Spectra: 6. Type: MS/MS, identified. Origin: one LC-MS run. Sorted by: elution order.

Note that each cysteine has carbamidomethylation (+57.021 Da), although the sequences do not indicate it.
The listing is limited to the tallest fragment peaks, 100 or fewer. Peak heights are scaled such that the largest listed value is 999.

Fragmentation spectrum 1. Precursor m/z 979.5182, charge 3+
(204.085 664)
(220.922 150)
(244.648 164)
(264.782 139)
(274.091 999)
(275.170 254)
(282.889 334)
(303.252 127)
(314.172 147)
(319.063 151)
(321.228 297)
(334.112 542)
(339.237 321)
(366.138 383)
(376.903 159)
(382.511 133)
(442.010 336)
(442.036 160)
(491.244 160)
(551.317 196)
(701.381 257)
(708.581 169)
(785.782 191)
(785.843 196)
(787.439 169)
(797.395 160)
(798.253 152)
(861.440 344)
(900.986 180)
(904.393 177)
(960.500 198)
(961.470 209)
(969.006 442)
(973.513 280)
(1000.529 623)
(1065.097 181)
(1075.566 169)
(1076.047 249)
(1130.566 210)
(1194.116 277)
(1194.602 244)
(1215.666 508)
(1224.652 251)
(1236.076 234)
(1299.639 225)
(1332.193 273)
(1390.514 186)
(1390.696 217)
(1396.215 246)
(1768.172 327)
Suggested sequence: KPLPDHVSIVEPKEETHPTTPISEQK 90%
Modified residues: none; Explained intensity: 34%
Ions assigned: 275.170 (y(2)) | 491.244 (y(4)) | 701.381 (y(6)) | 1000.529 (y(9)) | 861.440 (y(15)^2) | 1299.639 (y(23)^2) | 339.237 (b(3)) | 551.317 (b(5)) | 787.439 (b(7)) | 1215.666 (b(11)) | 969.006 (b(17)^2) | 1396.215 (y(25)-NH3^2) | 321.228 (b(3)-H2O) | 960.500 (b(17)-NH3^2) | 973.513 (precursor-H2O^3)

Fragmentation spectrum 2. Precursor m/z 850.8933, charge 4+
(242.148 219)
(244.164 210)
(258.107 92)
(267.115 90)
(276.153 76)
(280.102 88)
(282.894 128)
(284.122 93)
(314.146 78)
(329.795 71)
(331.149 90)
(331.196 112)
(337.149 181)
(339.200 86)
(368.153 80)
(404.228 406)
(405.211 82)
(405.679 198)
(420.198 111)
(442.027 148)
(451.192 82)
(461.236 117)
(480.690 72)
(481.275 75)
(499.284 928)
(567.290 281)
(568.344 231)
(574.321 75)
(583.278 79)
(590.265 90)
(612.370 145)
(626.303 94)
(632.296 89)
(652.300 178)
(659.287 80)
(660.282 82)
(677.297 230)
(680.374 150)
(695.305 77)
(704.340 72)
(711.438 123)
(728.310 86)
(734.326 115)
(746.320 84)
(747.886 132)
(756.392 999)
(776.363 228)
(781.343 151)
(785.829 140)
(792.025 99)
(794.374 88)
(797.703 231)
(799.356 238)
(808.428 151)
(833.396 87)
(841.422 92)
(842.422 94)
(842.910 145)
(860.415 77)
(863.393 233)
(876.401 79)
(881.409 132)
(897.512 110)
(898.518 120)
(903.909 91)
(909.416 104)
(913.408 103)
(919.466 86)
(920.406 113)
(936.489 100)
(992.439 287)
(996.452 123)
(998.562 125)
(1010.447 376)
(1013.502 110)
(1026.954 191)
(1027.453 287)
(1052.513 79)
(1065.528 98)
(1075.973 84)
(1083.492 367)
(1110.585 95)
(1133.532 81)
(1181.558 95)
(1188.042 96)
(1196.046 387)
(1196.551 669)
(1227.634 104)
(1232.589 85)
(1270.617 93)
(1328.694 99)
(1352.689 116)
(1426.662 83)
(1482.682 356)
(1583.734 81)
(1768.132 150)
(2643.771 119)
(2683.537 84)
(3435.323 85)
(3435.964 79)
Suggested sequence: NPHASTSVSEPQISSCHVGGTSDEQQLYWAK 90%
Modified residues: only the fixed ones; Explained intensity: 38%
Ions assigned: 404.228 (y(3)) | 567.290 (y(4)) | 680.374 (y(5)) | 808.428 (y(6)) | 936.489 (y(7)) | 1065.528 (y(8)) | 1482.682 (y(13)) | 1026.954 (y(18)^2) | 1083.492 (y(19)^2) | 1196.046 (y(21)^2) | 797.703 (y(21)^3) | 420.198 (b(4)) | 695.305 (b(7)) | 794.374 (b(8)) | 881.409 (b(9)) | 1010.447 (b(10)) | 919.466 (y(7)-NH3) | 331.149 (b(3)-H2O) | 590.265 (b(6)-H2O) | 677.297 (b(7)-H2O) | 776.363 (b(8)-H2O) | 863.393 (b(9)-H2O) | 992.439 (b(10)-H2O) | 339.200 (int(PQI)) | 405.211 (int(QLY)) | 1027.453 (y(18)^2 M+1) | 1196.551 (y(21)^2 M+1)

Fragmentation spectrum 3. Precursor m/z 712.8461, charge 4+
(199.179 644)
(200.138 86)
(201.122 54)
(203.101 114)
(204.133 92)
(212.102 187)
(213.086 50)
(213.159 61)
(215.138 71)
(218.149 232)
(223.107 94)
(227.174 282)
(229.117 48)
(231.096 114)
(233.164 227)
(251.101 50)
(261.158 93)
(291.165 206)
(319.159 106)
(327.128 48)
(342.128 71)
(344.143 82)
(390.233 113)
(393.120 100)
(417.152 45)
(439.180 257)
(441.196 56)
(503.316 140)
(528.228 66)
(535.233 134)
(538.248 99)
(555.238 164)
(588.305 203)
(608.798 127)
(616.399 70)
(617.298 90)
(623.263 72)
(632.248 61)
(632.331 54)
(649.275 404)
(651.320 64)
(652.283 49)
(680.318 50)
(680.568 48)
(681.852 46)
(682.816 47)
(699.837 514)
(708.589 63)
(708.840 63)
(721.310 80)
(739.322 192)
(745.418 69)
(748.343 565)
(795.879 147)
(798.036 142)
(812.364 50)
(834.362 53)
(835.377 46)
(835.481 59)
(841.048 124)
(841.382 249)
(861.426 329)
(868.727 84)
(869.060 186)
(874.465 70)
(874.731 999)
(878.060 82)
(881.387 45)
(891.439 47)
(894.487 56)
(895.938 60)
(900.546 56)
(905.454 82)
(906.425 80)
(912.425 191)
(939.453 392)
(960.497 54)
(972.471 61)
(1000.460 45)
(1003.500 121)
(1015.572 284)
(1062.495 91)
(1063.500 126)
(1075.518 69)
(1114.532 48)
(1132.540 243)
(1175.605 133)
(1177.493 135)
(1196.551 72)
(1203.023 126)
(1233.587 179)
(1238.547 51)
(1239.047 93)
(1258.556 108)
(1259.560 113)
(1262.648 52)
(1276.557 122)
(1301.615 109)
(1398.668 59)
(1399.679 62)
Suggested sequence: ILTEENIRQESGNMTEEEIREEAK 99%
Modified residues: none; Explained intensity: 31%
Ions assigned: 218.149 (y(2)) | 632.331 (y(5)) | 745.418 (y(6)) | 874.465 (y(7)) | 1003.500 (y(8)) | 1132.540 (y(9)) | 1233.587 (y(10)) | 617.298 (y(10)^2) | 682.816 (y(11)^2) | 1196.551 (y(20)^2) | 798.036 (y(20)^3) | 841.048 (y(21)^3) | 874.731 (y(22)^3) | 912.425 (y(23)^3) | 227.174 (b(2)) | 200.138 (y(2)-H2O) | 201.122 (y(2)-NH3) | 1114.532 (y(9)-H2O) | 199.179 (a(2)) | 708.589 (precursor-NH3^4) | 708.840 (precursor-NH3^4 M+1) | 841.382 (y(21)^3 M+1)
Likely co-fragmented peptide: IDDPNPSPPEDVIVNSEDGK, charge 3, m/z 713.00; its peaks: 204.133 (y(2)) | 229.117 (b(2)) | 319.159 (y(3)) | 344.143 (b(3)) | 441.196 (b(4)) | 535.233 (y(5)) | 555.238 (b(5)) | 649.275 (y(6)) | 739.322 (b(7)) | 748.343 (y(7)) | 861.426 (y(8)) | 960.497 (y(9)) | 1075.518 (y(10)) | 1177.493 (b(11)) | 1276.557 (b(12)) | 1301.615 (y(12)) | 1398.668 (y(13))

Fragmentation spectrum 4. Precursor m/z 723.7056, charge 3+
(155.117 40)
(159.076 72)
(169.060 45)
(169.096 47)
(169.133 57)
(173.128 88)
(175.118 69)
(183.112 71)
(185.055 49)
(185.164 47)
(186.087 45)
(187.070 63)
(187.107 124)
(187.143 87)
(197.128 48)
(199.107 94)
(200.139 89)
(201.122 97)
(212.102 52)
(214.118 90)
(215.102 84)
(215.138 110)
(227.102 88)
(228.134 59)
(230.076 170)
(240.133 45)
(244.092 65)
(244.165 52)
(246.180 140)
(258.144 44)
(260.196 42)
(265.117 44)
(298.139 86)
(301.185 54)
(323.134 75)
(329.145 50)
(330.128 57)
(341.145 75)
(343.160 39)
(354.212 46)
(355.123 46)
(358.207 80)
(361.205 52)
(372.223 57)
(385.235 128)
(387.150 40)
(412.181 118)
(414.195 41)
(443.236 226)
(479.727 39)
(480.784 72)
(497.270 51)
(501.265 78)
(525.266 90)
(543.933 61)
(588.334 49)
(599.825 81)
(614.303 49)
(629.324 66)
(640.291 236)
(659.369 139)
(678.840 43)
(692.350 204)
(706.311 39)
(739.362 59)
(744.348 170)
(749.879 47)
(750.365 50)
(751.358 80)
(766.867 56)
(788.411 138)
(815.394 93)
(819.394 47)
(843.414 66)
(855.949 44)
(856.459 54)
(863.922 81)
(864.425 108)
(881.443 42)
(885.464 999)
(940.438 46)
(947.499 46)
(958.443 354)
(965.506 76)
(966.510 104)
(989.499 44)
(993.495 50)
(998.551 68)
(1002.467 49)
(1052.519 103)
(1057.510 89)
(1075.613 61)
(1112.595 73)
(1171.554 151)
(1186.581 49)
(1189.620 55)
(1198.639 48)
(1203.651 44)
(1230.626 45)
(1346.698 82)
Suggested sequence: GSKVEGADVDVNLPEANIDVK 99%
Modified residues: none; Explained intensity: 44%
Ions assigned: 246.180 (y(2)) | 361.205 (y(3)) | 588.334 (y(5)) | 659.369 (y(6)) | 788.411 (y(7)) | 885.464 (y(8)) | 443.236 (y(8)^2) | 998.551 (y(9)) | 1112.595 (y(10)) | 372.223 (b(4)) | 501.265 (b(5)) | 629.324 (b(7)) | 744.348 (b(8)) | 843.414 (b(9)) | 958.443 (b(10)) | 479.727 (b(10)^2) | 1057.510 (b(11)) | 1171.554 (b(12)) | 354.212 (b(4)-H2O) | 940.438 (b(10)-H2O) | 244.092 (int(GAD)) | 298.139 (int(PEA)) | 329.145 (int(DVN)) | 330.128 (int(DVD)) | 343.160 (int(NID)) | 412.181 (int(PEAN)) | 414.195 (int(ANID)) | 525.266 (int(PEANI)) | 640.291 (int(PEANID))

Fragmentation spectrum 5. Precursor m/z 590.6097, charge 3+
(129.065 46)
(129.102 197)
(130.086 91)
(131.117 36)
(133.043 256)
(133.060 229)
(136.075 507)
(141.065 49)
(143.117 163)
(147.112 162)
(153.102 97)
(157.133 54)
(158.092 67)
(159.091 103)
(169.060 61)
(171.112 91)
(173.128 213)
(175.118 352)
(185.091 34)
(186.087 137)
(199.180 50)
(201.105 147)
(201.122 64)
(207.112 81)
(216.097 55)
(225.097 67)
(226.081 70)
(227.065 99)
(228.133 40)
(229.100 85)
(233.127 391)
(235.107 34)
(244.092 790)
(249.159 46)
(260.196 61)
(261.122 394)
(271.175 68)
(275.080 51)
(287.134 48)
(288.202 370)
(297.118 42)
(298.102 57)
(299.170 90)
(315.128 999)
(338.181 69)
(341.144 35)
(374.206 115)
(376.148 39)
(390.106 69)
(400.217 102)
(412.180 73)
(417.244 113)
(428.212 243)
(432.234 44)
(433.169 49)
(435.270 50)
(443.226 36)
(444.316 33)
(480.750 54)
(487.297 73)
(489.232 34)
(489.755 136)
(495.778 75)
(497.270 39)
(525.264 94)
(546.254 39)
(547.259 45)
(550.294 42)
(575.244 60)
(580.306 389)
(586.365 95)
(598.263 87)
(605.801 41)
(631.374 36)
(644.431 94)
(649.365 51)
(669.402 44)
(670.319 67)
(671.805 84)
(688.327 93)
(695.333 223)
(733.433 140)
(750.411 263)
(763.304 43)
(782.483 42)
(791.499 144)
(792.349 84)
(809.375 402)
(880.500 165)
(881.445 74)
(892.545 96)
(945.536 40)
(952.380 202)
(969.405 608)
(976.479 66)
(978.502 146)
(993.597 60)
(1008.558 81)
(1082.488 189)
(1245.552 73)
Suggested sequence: DQAIPYICNDYEIR 99%
Modified residues: only the fixed ones; Explained intensity: 60%
Ions assigned: 175.118 (y(1)) | 288.202 (y(2)) | 417.244 (y(3)) | 580.306 (y(4)) | 695.333 (y(5)) | 809.375 (y(6)) | 969.405 (y(7)) | 1082.488 (y(8)) | 1245.552 (y(9)) | 671.805 (y(10)^2) | 244.092 (b(2)) | 315.128 (b(3)) | 428.212 (b(4)) | 525.264 (b(5)) | 688.327 (b(6)) | 158.092 (y(1)-NH3) | 271.175 (y(2)-NH3) | 400.217 (y(3)-NH3) | 792.349 (y(6)-NH3) | 952.380 (y(7)-NH3) | 226.081 (b(2)-H2O) | 227.065 (b(2)-NH3) | 297.118 (b(3)-H2O) | 298.102 (b(3)-NH3) | 670.319 (b(6)-H2O) | 216.097 (a(2)) | 287.134 (a(3)) | 497.270 (a(5)) | 233.127 (int(PY-CO)) | 261.122 (int(PY)) | 275.080 (int(CN)) | 374.206 (int(IPY)) | 390.106 (int(CND)) | 763.304 (int(PYICND)) | 133.043 (immonium C(cam)) | 136.075 (immonium Y)
Likely co-fragmented peptide: ANTTFSLALLK, charge 2, m/z 589.84; its peaks: 147.112 (y(1)) | 186.087 (b(2)) | 260.196 (y(2)) | 444.316 (y(4)) | 644.431 (y(6)) | 791.499 (y(7)) | 892.545 (y(8)) | 993.597 (y(9))

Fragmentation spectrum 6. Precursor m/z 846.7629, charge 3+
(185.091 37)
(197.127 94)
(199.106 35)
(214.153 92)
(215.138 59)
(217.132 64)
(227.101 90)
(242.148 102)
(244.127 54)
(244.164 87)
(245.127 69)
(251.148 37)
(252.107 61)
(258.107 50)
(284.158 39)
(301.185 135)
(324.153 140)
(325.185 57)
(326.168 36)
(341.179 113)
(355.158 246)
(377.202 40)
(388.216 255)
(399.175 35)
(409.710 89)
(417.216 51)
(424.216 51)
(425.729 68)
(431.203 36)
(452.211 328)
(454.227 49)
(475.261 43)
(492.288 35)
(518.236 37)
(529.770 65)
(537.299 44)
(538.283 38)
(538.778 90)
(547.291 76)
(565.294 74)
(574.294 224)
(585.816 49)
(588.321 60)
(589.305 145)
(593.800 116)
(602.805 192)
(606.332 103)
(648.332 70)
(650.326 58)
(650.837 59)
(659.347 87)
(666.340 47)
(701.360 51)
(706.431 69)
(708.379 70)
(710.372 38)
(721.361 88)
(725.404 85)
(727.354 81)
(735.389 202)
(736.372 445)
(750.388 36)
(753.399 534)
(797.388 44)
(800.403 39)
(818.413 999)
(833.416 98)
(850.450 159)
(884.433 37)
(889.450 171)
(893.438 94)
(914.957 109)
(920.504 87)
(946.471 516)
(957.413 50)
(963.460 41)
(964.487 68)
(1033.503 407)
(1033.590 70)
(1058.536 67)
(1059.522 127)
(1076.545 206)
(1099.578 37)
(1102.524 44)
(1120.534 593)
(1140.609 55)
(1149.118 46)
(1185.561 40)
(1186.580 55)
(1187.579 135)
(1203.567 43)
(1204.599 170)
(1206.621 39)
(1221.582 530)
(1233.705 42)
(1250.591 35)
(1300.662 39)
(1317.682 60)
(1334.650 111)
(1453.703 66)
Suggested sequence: QLLHNFPPEQLTSSGAPFWSGPK 99%
Modified residues: none; Explained intensity: 83%
Ions assigned: 244.164 (y(2)) | 301.185 (y(3)) | 388.216 (y(4)) | 574.294 (y(5)) | 721.361 (y(6)) | 818.413 (y(7)) | 409.710 (y(7)^2) | 889.450 (y(8)) | 946.471 (y(9)) | 1033.503 (y(10)) | 1120.534 (y(11)) | 1221.582 (y(12)) | 893.438 (y(17)^2) | 242.148 (b(2)) | 492.288 (b(4)) | 606.332 (b(5)) | 753.399 (b(6)) | 377.202 (b(6)^2) | 850.450 (b(7)) | 425.729 (b(7)^2) | 1076.545 (b(9)) | 538.778 (b(9)^2) | 1204.599 (b(10)) | 602.805 (b(10)^2) | 1317.682 (b(11)) | 659.347 (b(11)^2) | 284.158 (y(3)-NH3) | 800.403 (y(7)-H2O) | 1102.524 (y(11)-H2O) | 1203.567 (y(12)-H2O) | 884.433 (y(17)-H2O^2) | 475.261 (b(4)-NH3) | 588.321 (b(5)-H2O) | 589.305 (b(5)-NH3) | 735.389 (b(6)-H2O) | 736.372 (b(6)-NH3) | 833.416 (b(7)-NH3) | 417.216 (b(7)-NH3^2) | 1058.536 (b(9)-H2O) | 1059.522 (b(9)-NH3) | 529.770 (b(9)-H2O^2) | 1187.579 (b(10)-NH3) | 593.800 (b(10)-H2O^2) | 1300.662 (b(11)-NH3) | 650.837 (b(11)-NH3^2) | 701.360 (b(12)-NH3^2) | 214.153 (a(2)) | 725.404 (a(6)) | 197.127 (int(LT-H2O)) | 199.106 (int(PE-CO)) | 215.138 (int(LT)) | 217.132 (int(FP-CO)) | 227.101 (int(PE)) | 245.127 (int(FP)) | 251.148 (int(LH)) | 252.107 (int(HN)) | 258.107 (int(EQ)) | 324.153 (int(PPE)) | 355.158 (int(PEQ)) | 399.175 (int(HNF)) | 431.203 (int(PFW)) | 452.211 (int(PPEQ)) | 518.236 (int(PFWS)) | 565.294 (int(PPEQL)) | 666.340 (int(PPEQLT))

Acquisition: Species: Sparus aurata. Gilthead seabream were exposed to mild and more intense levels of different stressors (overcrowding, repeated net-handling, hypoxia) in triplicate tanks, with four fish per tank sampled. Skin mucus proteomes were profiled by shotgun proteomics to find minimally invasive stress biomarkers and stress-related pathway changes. Recorded for this sample: material: skin mucus; treatment: hypoxia. The proteins were cleaved with trypsin. MS instrument: Q Exactive.